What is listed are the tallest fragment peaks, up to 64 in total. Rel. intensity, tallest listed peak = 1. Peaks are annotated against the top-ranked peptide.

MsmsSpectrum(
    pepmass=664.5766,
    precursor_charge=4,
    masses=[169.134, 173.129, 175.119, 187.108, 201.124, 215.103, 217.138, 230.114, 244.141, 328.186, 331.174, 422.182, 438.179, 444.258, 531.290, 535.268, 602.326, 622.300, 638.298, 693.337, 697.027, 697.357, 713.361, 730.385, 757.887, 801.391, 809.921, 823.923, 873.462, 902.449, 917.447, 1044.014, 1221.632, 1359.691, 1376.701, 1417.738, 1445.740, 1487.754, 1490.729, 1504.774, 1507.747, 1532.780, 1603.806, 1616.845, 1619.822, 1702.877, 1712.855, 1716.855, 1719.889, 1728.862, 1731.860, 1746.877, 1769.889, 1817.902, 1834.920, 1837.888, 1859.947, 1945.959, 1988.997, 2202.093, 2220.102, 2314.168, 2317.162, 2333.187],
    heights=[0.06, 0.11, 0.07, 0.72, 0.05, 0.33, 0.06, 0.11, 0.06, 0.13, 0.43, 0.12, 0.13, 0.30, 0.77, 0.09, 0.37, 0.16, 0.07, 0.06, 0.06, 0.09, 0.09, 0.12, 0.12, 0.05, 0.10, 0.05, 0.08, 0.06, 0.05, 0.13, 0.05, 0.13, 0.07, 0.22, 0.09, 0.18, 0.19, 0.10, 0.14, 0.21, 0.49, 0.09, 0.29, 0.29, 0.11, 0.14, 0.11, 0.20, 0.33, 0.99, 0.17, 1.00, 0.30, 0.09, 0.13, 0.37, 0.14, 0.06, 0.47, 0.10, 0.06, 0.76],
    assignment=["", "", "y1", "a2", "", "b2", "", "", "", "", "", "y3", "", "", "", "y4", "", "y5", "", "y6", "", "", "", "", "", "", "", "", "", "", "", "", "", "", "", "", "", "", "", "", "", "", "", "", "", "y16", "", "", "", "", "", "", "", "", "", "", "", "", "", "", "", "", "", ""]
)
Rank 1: DVVMTQT(+79.97)PLSLPVSLGDQASISC(+57.02)R via the M+1 peak
Probability: 45%
Lower-ranked matches: DVVMT(+79.97)QTPLSLPVSLGDQASISC(+57.02)R via the M+1 peak (prob. 15%); DVVMTQTPLS(+79.97)LPVSLGDQASISC(+57.02)R via the M+1 peak (prob. 10%); DVVMTQTPLSLPVS(+79.97)LGDQASISC(+57.02)R via the M+1 peak (prob. 5%)
Too few site-determining ions to place the modification firmly.
Precursor neutral mass: 2654.277 Da (M+1 peak)

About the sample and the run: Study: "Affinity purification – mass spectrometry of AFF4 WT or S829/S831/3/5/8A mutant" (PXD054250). The sample analysed here came from Homo sapiens. The sample: strain: HEK293T; material: cells; treatment: insulin; dose: 100 nM; time: 30 min; extract: anti-FLAG immunoprecipitation. Protease for the digest: trypsin. The peptides were measured on Orbitrap Fusion Lumos. The software merged each recognised isotope cluster into one peak at charge 1.